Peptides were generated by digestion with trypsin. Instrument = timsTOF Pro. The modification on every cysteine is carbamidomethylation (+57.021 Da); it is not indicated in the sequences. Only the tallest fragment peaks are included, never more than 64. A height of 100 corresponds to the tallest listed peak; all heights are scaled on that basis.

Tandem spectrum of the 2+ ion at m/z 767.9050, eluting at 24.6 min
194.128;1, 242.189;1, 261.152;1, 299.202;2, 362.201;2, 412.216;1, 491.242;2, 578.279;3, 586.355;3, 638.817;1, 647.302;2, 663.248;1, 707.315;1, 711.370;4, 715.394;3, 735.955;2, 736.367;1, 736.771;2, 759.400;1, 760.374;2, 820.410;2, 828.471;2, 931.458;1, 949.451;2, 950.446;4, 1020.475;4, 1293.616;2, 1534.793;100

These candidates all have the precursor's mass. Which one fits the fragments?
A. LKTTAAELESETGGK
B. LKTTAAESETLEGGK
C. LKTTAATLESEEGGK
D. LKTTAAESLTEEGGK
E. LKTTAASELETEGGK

LKTTAAELESETGGK, candidate A.

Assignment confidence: 99%
Ions assigned: 242.189 (b2) | 261.152 (y3) | 362.201 (y4) | 491.242 (y5) | 578.279 (y6) | 586.355 (b6) | 647.302 (y13 2+) | 707.315 (y7) | 711.370 (y14 2+) | 715.394 (b7) | 759.400 (precursor-NH3 2+) | 820.410 (y8) | 828.471 (b8) | 949.451 (y9) | 1020.475 (y10) | 1293.616 (y13) | 1534.793 (precursor)